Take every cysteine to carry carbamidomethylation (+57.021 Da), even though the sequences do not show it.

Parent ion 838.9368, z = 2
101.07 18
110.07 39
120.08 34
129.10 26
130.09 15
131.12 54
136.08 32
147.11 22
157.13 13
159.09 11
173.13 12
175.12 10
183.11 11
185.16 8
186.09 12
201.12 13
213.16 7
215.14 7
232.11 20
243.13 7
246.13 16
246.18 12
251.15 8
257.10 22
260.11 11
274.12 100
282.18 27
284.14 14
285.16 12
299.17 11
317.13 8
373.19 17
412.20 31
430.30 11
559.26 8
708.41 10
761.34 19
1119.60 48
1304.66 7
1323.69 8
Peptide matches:
1. LCVGQPWQFMAIVK (prob. 99%)
Mods: only the fixed ones
Calculated monoisotopic mass: 1675.8578 Da
Error: +0.7 ppm
Share of listed intensity explained: 64%
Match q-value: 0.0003
Neutral mass: 1675.859 Da
Identified fragments: 147.11 (y1) | 246.18 (y2) | 430.30 (y4) | 708.41 (y6) | 1119.60 (y9) | 274.12 (b2) | 373.19 (b3) | 129.10 (y1-H2O) | 130.09 (y1-NH3) | 412.20 (b4-H2O) | 246.13 (a2) | 185.16 (internal IV-CO) | 186.09 (internal GQ) | 213.16 (internal IV) | 232.11 (internal CV-CO) | 260.11 (internal CV) | 284.14 (internal PW) | 285.16 (internal VGQ) | 317.13 (internal CVG) | 559.26 (internal PWQF) | 761.34 (internal PWQFMA) | 101.07 (imm Q) | 120.08 (imm F) | 159.09 (imm W)

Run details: Enzyme used for proteolysis: trypsin. The instrument in this experiment was Q Exactive. Note that fragments of known charge are reported as if singly charged.